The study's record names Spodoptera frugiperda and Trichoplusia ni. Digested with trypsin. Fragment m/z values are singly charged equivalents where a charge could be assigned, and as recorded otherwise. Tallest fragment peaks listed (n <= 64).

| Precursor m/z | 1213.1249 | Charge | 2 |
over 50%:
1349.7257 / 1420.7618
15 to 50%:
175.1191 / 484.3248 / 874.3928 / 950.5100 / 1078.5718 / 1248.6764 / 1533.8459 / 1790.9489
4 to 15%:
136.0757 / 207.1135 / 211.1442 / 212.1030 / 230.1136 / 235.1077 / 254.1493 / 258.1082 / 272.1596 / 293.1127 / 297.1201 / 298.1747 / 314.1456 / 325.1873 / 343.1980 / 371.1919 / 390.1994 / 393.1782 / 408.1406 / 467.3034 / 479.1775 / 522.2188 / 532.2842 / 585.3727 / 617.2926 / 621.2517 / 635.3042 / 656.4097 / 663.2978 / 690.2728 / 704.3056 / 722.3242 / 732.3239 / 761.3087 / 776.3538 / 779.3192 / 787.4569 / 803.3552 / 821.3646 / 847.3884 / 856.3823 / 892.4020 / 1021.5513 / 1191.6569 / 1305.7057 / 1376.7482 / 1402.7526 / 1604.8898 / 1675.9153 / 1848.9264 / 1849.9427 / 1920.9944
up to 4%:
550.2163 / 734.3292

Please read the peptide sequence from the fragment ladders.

At charge 2+, a precursor m/z of 1213.1249 gives a neutral mass of 2424.235 Da.

Reading the y ions from the C-terminus, with water plus a proton (19.018) as the start:
y1 175.1191: +156.1013 = R
y? 484.3248: +309.2057 = residues not identified by this step
y? 585.3727: +101.0479 = T
y? 656.4097: +71.0370 = A
y? 787.4569: +131.0472 = M
y? 950.5100: +163.0531 = Y
y? 1021.5513: +71.0413 = A
y? 1078.5718: +57.0205 = G
y? 1191.6569: +113.0851 = L/I
y? 1248.6764: +57.0195 = G
y? 1349.7257: +101.0493 = T
y? 1420.7618: +71.0361 = A
y? 1533.8459: +113.0841 = L/I
y? 1604.8898: +71.0439 = A
y? 1675.9153: +71.0255 = A
y? 1790.9489: +115.0336 = D
Gap between the last y ion and the whole peptide (MH+): 634.29 = residues not identified by this step

b ladder from the N-terminus, baseline proton = 1.007:
b? 272.1596: +271.1523 = residues not identified by this step
b? 343.1980: +71.0384 = A
b? 635.3042: +292.1062 = a gap, perhaps E + Y
b? 821.3646: +186.0604 = a gap, perhaps W, or A + D, or E + G
b? 892.4020: +71.0374 = A

Together the steps give [271.1523]A[292.1062]DAALATGLGAYMAT[309.2057]R, with each open stretch written as its mass. L is written for L/I.

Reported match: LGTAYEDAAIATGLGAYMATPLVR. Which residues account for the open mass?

Gap 271.1523 -> LGT (271.153)
Gap 292.1062 -> YE (292.106)
Gap 309.2057 -> PLV (309.205)
Calculated mass 2424.236 Da; observed 2424.235 Da.

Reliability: almost certain
What each peak is: immonium Y at 136.0757, y1 at 175.1191, AY-CO internal at 207.1135, PL internal at 211.1442, GTA-H2O internal at 212.1030, GTA internal at 230.1136, AY internal at 235.1077, b3-H2O at 254.1493, DAA internal at 258.1082, b3 at 272.1596, YE internal at 293.1127, b4-H2O at 325.1873, b4 at 343.1980, DAAI internal at 371.1919, GTAY internal at 393.1782, YED internal at 408.1406, y4-NH3 at 467.3034, AYED internal at 479.1775, y4 at 484.3248, y5 at 585.3727, b6-H2O at 617.2926, b6 at 635.3042, y6 at 656.4097, b7-H2O at 732.3239, y7 at 787.4569, b8-H2O at 803.3552, b8 at 821.3646, b9-H2O at 874.3928, b9 at 892.4020, y8 at 950.5100, y9 at 1021.5513, y10 at 1078.5718, y11 at 1191.6569, y12 at 1248.6764, y13 at 1349.7257, y14-H2O at 1402.7526, y14 at 1420.7618, y15 at 1533.8459, y16 at 1604.8898, y17 at 1675.9153, y18 at 1790.9489